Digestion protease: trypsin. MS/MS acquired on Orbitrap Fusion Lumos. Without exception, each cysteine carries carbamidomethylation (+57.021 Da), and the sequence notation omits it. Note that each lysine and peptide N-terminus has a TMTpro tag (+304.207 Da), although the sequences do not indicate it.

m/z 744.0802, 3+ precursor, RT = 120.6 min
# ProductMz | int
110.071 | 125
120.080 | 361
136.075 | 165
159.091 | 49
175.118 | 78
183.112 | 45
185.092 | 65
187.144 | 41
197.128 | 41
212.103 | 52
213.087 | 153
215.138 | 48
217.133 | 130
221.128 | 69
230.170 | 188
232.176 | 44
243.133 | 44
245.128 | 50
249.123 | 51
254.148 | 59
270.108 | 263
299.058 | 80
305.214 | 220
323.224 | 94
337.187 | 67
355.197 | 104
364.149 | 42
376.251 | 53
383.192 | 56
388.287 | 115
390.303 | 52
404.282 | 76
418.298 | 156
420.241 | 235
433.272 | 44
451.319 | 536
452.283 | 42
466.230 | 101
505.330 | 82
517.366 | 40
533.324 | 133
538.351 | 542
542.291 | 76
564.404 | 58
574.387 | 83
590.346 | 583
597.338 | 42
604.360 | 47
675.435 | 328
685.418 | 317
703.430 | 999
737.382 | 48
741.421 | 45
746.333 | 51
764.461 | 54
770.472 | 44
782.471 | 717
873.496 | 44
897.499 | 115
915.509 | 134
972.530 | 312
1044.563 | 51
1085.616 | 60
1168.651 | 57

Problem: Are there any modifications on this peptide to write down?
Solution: Yes, the following: deamidation on N6.

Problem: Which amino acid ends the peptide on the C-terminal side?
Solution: Lysine, i.e. K.

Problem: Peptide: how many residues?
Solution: A total of 15 residues.

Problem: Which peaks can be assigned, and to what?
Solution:
y1 +K	451.319
y2 +S	538.351
y3 +F	685.418
y4 +P	782.471
y5 +D	897.499
y6 +F	1044.563
b1 +D	420.241
b2 +I	533.324
b3 +G	590.346
b4 +L	703.430
b6 +PN(+0.98)	915.509
b7 +G	972.530
b8 +L	1085.616
y4-H2O	764.461
b9-H2O	1168.651
a2	505.330
a4	675.435
int(PN(+0.98)-CO)	185.092
int(LT-CO)	187.144
int(LT-H2O)	197.128
int(PN(+0.98))	213.087
int(LT)	215.138
int(PF-CO)	217.133
int(TF-CO)	221.128
int(PF)	245.128
int(TF)	249.123
int(PN(+0.98)G)	270.108
int(TFD)	364.149
int(GLPN(+0.98))	383.192
imm(F)	120.080
whole tag	305.214

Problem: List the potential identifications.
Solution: DIGLPN(+0.98)GLTFDPFSK
Confidence: 98%
Runners-up: n/a

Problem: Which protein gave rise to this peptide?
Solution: Nidogen-2 (Nid2, O88322), residues 1300 to 1314; the same sequence is also encoded elsewhere (other genes: 1).